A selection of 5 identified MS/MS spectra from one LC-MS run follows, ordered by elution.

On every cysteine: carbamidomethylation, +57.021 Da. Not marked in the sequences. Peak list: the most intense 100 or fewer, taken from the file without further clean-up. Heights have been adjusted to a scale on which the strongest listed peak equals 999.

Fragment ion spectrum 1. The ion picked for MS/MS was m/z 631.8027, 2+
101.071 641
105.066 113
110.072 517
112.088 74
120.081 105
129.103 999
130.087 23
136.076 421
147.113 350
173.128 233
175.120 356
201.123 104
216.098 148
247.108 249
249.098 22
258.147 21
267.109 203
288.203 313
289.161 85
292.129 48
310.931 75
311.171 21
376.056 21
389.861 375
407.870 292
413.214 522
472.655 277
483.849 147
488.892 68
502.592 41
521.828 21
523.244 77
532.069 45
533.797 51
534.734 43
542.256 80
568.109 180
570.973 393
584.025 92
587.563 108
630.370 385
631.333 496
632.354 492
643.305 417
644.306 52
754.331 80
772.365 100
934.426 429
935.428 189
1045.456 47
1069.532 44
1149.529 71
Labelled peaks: 147.113 is y1 +K | 413.214 is y3 +HE | 542.256 is y4 +E | 643.305 is y5 +T | 934.426 is y7 +YQ | 201.123 is b2 +LS | 129.103 is y1-18 | 130.087 is y1-17 | 258.147 is y2-18 | 754.331 is y6-17 | 1045.456 is y8-17 | 311.171 is b3-18 | 173.128 is a2 | 101.071 is immonium Q | 110.072 is immonium H | 136.076 is immonium Y | 644.306 is y5 isotope | 935.428 is y7 isotope
First choice: LSQYQTEHEK (almost certain)
Molecular formula: C54H83N15O20 | Explained intensity: 48%

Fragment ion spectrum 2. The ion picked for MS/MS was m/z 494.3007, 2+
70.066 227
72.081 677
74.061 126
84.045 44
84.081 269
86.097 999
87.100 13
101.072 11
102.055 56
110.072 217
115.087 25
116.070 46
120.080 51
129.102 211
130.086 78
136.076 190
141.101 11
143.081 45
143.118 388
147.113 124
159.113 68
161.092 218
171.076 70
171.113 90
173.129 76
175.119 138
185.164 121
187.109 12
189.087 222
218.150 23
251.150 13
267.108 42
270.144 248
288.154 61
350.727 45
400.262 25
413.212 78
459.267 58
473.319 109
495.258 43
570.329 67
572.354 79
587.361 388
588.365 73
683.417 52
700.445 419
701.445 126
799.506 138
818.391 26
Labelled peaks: 147.113 is y1 +K | 473.319 is y4 +GLR | 587.361 is y5 +N | 700.445 is y6 +L | 350.727 is y6^2+ | 799.506 is y7 +V | 400.262 is y7^2+ | 189.087 is b2 +TS | 288.154 is b3 +V | 129.102 is y1-18 | 130.086 is y1-17 | 683.417 is y6-17 | 171.076 is b2-18 | 270.144 is b3-18 | 74.061 is a1 | 161.092 is a2 | 143.118 is int. GL-28 | 159.113 is int. SV-28 | 171.113 is int. GL | 187.109 is int. SV | 72.081 is immonium V | 84.081 is immonium K-17 | 86.097 is immonium L/I | 87.100 is immonium L/I isotope | 588.365 is y5 isotope | 701.445 is y6 isotope
First choice: TSVLNGLRK (almost certain)
Molecular formula: C42H78N14O13 | Explained intensity: 76% | Source protein: Syntaxin-121 (SYP121, Q9ZSD4) | Protein positions: 136-144

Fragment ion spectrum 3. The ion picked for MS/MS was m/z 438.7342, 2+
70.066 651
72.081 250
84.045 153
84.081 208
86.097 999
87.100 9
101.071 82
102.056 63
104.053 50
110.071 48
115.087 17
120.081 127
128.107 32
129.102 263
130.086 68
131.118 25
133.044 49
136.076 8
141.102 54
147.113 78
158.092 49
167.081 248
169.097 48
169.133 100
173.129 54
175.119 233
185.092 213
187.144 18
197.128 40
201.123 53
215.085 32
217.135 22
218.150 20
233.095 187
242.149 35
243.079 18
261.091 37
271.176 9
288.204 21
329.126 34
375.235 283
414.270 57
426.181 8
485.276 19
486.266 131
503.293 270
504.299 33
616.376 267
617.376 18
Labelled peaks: 175.119 is y1 +R | 288.204 is y2 +I | 375.235 is y3 +S | 503.293 is y4 +Q | 616.376 is y5 +L | 261.091 is b2 +EM | 158.092 is y1-17 | 271.176 is y2-17 | 486.266 is y4-17 | 243.079 is b2-18 | 102.056 is a1 | 233.095 is a2 | 173.129 is int. SI-28 | 201.123 is int. SI | 242.149 is int. LQ | 84.045 is immonium E-18 | 86.097 is immonium L/I | 101.071 is immonium Q | 104.053 is immonium M | 87.100 is immonium L/I isotope | 504.299 is y4 isotope | 617.376 is y5 isotope
First choice: EMLQSIR (almost certain)
Molecular formula: C36H65N11O12S | Explained intensity: 53% | Source protein: Sugar transport protein 4 (STP4, Q39228) | Protein positions: 239-245

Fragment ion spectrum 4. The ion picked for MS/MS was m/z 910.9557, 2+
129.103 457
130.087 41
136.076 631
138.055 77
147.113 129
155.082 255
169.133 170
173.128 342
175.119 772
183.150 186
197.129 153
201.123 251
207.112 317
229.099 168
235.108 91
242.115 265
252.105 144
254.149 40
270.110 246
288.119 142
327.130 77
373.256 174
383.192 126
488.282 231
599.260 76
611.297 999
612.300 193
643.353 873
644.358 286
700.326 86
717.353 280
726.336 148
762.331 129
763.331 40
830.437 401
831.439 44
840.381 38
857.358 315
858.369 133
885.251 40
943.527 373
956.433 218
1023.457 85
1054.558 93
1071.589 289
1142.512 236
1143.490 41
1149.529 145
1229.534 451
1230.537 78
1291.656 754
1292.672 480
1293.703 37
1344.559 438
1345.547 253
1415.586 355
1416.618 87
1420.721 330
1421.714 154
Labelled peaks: 175.119 is y1 +R | 373.256 is y3 +VV | 488.282 is y4 +D | 717.353 is y6 +ND | 830.437 is y7 +L | 943.527 is y8 +L | 1071.589 is y9 +Q | 1291.656 is y11 +GY | 1420.721 is y12 +E | 288.119 is b3 +EAS | 700.326 is y6-17 | 1054.558 is y9-17 | 270.110 is b3-18 | 383.192 is b4-18 | 136.076 is immonium Y | 831.439 is y7 isotope | 1421.714 is y12 isotope
First choice: EASLEGYQLLNDDVVR (almost certain)
Molecular formula: C78H125N21O29 | Explained intensity: 35%

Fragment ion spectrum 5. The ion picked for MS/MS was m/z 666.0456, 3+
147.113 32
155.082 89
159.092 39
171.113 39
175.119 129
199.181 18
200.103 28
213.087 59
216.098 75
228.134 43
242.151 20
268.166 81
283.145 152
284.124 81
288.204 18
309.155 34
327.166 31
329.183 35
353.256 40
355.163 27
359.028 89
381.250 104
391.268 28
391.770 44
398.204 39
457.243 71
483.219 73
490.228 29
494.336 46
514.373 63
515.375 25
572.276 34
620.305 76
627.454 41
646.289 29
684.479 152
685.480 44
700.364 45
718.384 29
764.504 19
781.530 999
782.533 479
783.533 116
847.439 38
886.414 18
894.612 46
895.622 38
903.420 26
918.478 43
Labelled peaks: 175.119 is y1 +R | 288.204 is y2 +I | 514.373 is y4 +LI | 627.454 is y5 +I | 684.479 is y6 +G | 781.530 is y7 +P | 391.268 is y7^2+ | 894.612 is y8 +I | 216.098 is b2 +NT | 329.183 is b3 +L | 457.243 is b4 +Q | 620.305 is b5 +Y | 903.420 is b8 +PDA | 764.504 is y7-17 | 155.082 is int. PG | 171.113 is int. GI | 200.103 is int. AQ | 213.087 is int. PD | 242.151 is int. LQ | 268.166 is int. IPG | 284.124 is int. PDA | 355.163 is int. PDAA | 381.250 is int. IPGI | 483.219 is int. PDAAQ | 494.336 is int. PGILI | 515.375 is y4 isotope | 685.480 is y6 isotope | 782.533 is y7 isotope | 783.533 is y7 2nd isotope | 895.622 is y8 isotope
First choice: NTLQYPDAAQIPGILIIR (almost certain)
Molecular formula: C91H150N24O26 | Explained intensity: 79%

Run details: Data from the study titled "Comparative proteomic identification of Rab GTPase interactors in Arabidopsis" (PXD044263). This sample is of Arabidopsis thaliana origin. The study sought candidate interactors of post-Golgi Rab GTPases in Arabidopsis roots. GFP-tagged RAB-A5c, RAB-A2a and RAB-G3f were pulled down with anti-GFP beads from crosslinked microsomes, with untagged wild-type Col-0 plants as control, about three replicates per line. Interactor lists were ranked by comparing the proteomes. The enzyme used for digestion was trypsin. Tandem mass spectra were obtained on Q Exactive.